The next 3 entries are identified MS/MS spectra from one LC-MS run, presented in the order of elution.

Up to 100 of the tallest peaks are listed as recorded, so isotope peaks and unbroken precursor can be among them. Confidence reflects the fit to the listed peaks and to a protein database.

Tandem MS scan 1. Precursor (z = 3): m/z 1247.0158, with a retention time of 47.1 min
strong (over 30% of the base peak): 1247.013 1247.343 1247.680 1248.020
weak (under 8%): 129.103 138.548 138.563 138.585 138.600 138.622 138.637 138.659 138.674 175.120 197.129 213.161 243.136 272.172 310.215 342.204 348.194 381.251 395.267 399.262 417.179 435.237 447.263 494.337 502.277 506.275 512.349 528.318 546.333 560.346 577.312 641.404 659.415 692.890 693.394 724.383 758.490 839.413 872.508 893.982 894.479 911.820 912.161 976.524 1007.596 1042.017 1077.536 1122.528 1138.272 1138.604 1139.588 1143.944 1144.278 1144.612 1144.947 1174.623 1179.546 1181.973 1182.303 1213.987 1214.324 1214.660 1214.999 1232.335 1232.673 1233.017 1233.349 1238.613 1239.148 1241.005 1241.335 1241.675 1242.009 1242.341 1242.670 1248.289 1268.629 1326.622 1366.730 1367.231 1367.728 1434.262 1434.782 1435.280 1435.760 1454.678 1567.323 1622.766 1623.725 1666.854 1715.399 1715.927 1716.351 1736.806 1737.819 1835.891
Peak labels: 175.120 = y1 +R | 502.277 = y5 | 872.508 = y8 +LKE | 692.890 = y13(2+) | 1715.927 = y16 +TTE | 893.982 = y17(2+) +A | 1366.730 = y25(2+) | 1666.854 = y31(2+) | 1715.399 = y32(2+) +P | 1143.944 = y32(3+) | 1213.987 = y34(3+) +PI | 197.129 = b2 +VP | 310.215 = b3 +I | 1007.596 = b10 | 1434.262 = b27(2+) | 1241.005 = precursor-H2O(3+) | 1247.013 = precursor(3+) | 693.394 = y13(2+) isotope | 894.479 = y17(2+) isotope | 1144.278 = y32(3+) isotope | 1144.612 = y32(3+) 2nd isotope | 1144.947 = y32(3+) 3rd isotope | 1214.324 = y34(3+) isotope | 1214.660 = y34(3+) 2nd isotope | 1214.999 = y34(3+) 3rd isotope | 1241.335 = precursor-H2O(3+) isotope | 1241.675 = precursor-H2O(3+) 2nd isotope | 1242.009 = precursor-H2O(3+) 3rd isotope | 1247.343 = precursor(3+) isotope | 1247.680 = precursor(3+) 2nd isotope | 1248.020 = precursor(3+) 3rd isotope | 1367.231 = y25(2+) isotope | 1367.728 = y25(2+) 2nd isotope
Sequence: VPIPTVSVVDFTAILERDATTEGLRADLKEAAQGR
Match probability: 90%
Formula: C163H272N46O54
Backbone bonds with an ion: 11 of 34
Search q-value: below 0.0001
Protein match: Glyceraldehyde-3-phosphate dehydrogenase (gap-1, Q72EL3)
Protein's organism: Nitratidesulfovibrio vulgaris
Stretches of unproven order: T5-D10, F11-D18, T20-E22, G23-D27, L28-E30, A31-G34
Probably co-isolated: VIVSLFVNPAQFGPGEDFAAYPR (2+), giving 213.161 = b2 | 272.172 = y2 | 399.262 = b4 | 435.237 = y3 | 506.275 = y4 | 512.349 = b5 | 577.312 = y5 | 659.415 = b6 | 724.383 = y6 | 758.490 = b7 | 839.413 = y7 | 1122.528 = y10 | 1179.546 = y11 | 1326.622 = y12 | 1454.678 = y13 | 1622.766 = y15 | 1736.806 = y16 | 1835.891 = y17

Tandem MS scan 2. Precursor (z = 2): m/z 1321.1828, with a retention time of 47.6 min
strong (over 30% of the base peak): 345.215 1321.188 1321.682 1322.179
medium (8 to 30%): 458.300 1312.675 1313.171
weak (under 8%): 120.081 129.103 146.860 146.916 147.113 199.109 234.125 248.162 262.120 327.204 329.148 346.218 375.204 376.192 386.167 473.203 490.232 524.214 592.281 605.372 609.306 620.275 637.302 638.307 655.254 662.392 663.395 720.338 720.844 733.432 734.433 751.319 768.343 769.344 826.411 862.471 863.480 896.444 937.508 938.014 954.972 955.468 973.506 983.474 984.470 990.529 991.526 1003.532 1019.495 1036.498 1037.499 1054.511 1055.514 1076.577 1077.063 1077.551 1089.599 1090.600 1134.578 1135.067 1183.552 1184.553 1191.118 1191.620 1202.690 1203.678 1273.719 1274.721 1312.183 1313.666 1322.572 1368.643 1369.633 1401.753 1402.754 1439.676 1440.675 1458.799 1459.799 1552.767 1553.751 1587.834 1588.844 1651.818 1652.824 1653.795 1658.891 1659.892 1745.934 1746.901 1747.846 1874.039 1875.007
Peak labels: 147.113 = y1 +K | 248.162 = y2 +T | 345.215 = y3 +P | 458.300 = y4 +I | 605.372 = y5 +F | 662.392 = y6 +G | 733.432 = y7 +A | 862.471 = y8 +E | 990.529 = y9 +Q | 1089.599 = y10 +V | 1202.690 = y11 +L | 1273.719 = y12 +A | 1458.799 = y14 +GQ | 1587.834 = y15 +E | 1658.891 = y16 +A | 1745.934 = y17 +S | 1874.039 = y18 +K | 937.508 = y18(2+) | 1076.577 = y20(2+) +FM | 262.120 = b2 +NF | 375.204 = b3 +I | 490.232 = b4 +D | 637.302 = b5 +F | 768.343 = b6 +M | 896.444 = b7 +K | 983.474 = b8 +S | 1054.511 = b9 +A | 1183.552 = b10 +E | 1368.643 = b12 +GQ | 1439.676 = b13 +A | 720.338 = b13(2+) | 1552.767 = b14 +L | 1651.818 = b15 +V | 826.411 = b15(2+) | 954.972 = b17(2+) +QE | 129.103 = y1-H2O | 327.204 = y3-H2O | 973.506 = y9-NH3 | 473.203 = b4-NH3 | 620.275 = b5-NH3 | 751.319 = b6-NH3 | 1036.498 = b9-H2O | 234.125 = a2 | 609.306 = a5 | 1312.183 = precursor-H2O(2+) | 1312.675 = precursor-NH3(2+) | 199.109 = internal PT | 329.148 = internal QEA | 386.167 = internal AEGQ | 120.081 = imm. F | 346.218 = y3 isotope | 638.307 = b5 isotope | 663.395 = y6 isotope | 720.844 = b13(2+) isotope | 734.433 = y7 isotope | 769.344 = b6 isotope | 863.480 = y8 isotope | 938.014 = y18(2+) isotope | 955.468 = b17(2+) isotope | 984.470 = b8 isotope | 991.526 = y9 isotope | 1037.499 = b9-H2O isotope | 1055.514 = b9 isotope | 1090.600 = y10 isotope | 1184.553 = b10 isotope | 1274.721 = y12 isotope | 1313.171 = precursor-NH3(2+) isotope | 1313.666 = precursor-NH3(2+) 2nd isotope | 1440.675 = b13 isotope | 1459.799 = y14 isotope | 1588.844 = y15 isotope | 1652.824 = b15 isotope | 1659.892 = y16 isotope
Sequence: NFIDFMKSAEGQALVQEAGFIPTK
Match probability: 99%
Formula: C120H185N29O36S
Backbone bonds with an ion: 21 of 23
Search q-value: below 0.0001
Protein match: Phosphate-binding protein (pstS, Q728X5)
Protein's organism: Nitratidesulfovibrio vulgaris
Stretches of unproven order: N1-F2, G11-Q12

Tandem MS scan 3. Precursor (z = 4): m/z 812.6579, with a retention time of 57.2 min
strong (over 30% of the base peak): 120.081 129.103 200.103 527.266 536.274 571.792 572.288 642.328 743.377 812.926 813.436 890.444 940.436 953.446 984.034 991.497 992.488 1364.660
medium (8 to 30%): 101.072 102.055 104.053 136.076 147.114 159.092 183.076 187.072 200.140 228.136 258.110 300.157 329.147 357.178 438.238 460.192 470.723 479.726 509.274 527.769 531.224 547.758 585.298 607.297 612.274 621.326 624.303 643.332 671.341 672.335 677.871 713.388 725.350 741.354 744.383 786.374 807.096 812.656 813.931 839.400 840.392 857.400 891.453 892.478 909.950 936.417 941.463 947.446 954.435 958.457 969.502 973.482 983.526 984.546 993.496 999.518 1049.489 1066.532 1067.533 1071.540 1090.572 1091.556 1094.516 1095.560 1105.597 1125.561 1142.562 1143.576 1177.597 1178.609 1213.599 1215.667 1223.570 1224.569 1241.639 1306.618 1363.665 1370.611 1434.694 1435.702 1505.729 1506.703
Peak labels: 147.114 = y1 +K | 438.238 = y4 +GSF | 585.298 = y5 +F | 642.328 = y6 +G | 743.377 = y7 +T | 890.444 = y8 +F | 991.497 = y9 +T | 1090.572 = y10 +V | 1177.597 = y11 +S | 1306.618 = y12 +E | 1363.665 = y13 +G | 1434.694 = y14 +A | 1505.729 = y15 +A | 947.446 = y19(2+) | 200.103 = b2 +AQ | 671.341 = b7 | 786.374 = b8 +D | 857.400 = b9 +A | 958.457 = b10 +T | 1071.540 = b11 +I | 1142.562 = b12 +A | 1241.639 = b13 +V | 129.103 = y1-H2O | 973.482 = y9-H2O | 183.076 = b2-NH3 | 839.400 = b9-H2O | 840.392 = b9-NH3 | 940.436 = b10-H2O | 1125.561 = b12-NH3 | 812.656 = precursor(4+) | 187.072 = internal DA | 258.110 = internal ADA | 300.157 = internal ALD | 329.147 = internal QAE | 101.072 = imm. Q | 102.055 = imm. E | 104.053 = imm. M | 120.081 = imm. F | 643.332 = y6 isotope | 744.383 = y7 isotope | 891.453 = y8 isotope | 1178.609 = y11 isotope | 1364.660 = y13 isotope | 1435.702 = y14 isotope
Sequence: AQAESALDATIAVLADAMAAGESVTFTGFGSFK
Match probability: 99%
Formula: C143H223N35O49S
Backbone bonds with an ion: 22 of 32
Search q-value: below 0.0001
Protein match: DNA-binding protein HU (hup-2, Q72E15)
Protein's organism: Nitratidesulfovibrio vulgaris
Stretches of unproven order: A1-Q2, A3-L7, A15-M18, G30-F32
Probably co-isolated: AKGQWDFNFEFLNNTDFQSK (3+), giving 200.140 = b2 | 509.274 = y4 | 624.303 = y5 | 725.350 = y6 | 1094.516 = b9 | 1213.599 = y10

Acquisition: The study covers Nitratidesulfovibrio vulgaris str. Hildenborough and Methanococcus maripaludis S2. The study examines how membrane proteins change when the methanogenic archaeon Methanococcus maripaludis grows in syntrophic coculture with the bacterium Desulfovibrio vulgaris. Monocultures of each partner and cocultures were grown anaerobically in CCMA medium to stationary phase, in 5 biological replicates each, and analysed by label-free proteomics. Sample conditions: material: whole cells; medium: CCMA medium, anaerobic, 37 °C; time: stationary phase. The digesting enzyme was trypsin. Precursors were fragmented using HCD; instrument: Orbitrap Exploris 480.